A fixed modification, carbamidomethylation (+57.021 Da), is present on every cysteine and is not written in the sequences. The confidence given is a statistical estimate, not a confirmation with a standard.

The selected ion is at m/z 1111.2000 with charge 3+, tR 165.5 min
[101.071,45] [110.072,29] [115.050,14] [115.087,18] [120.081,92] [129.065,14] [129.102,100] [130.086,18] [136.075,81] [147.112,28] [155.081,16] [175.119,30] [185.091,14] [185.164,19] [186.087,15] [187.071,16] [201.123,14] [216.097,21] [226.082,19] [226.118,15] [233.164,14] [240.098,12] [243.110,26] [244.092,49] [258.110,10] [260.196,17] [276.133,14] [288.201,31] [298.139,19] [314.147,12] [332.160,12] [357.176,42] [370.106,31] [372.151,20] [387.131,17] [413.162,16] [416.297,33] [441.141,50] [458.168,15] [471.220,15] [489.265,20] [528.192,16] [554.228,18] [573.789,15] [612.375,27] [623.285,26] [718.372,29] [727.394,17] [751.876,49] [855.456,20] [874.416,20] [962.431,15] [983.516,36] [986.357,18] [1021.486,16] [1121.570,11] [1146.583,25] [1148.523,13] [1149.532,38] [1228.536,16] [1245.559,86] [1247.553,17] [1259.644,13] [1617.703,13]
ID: AALDKIDQQYLNEIVGGQ(deam)EPGEEDTQNDLK 95%
Bond coverage: 15 of 29 | Organism: Homo sapiens | Measured neutral mass: 3330.578 Da | Order not shown by the fragments: A1-I6, N12-E13, I14-V15, G16-E19, G21-E22, E23-D24, T25-Q26, N27-D28
Ion assignments: [(101.071, "imm. Q"), (115.087, "a2"), (129.102, "y1-H2O"), (130.086, "y1-NH3"), (136.075, "imm. Y"), (147.112, "y1"), (244.092, "int(GGQ(deam))"), (260.196, "y2"), (357.176, "int(IDQ)"), (372.151, "int(DQQ)"), (471.220, "int(QNDL)"), (489.265, "y4"), (528.192, "int(PGEED)"), (573.789, "b10(2+)"), (612.375, "b6"), (623.285, "y11(2+)"), (718.372, "y6"), (727.394, "b7"), (751.876, "b13(2+)"), (855.456, "b8"), (962.431, "y8"), (983.516, "b9"), (1146.583, "b10"), (1148.523, "y10"), (1228.536, "y11-NH3"), (1245.559, "y11"), (1259.644, "b11"), (1617.703, "y15")]

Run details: Sampled organism(s): Homo sapiens. The peptides result from digestion with trypsin. The spectra were recorded with HCD fragmentation.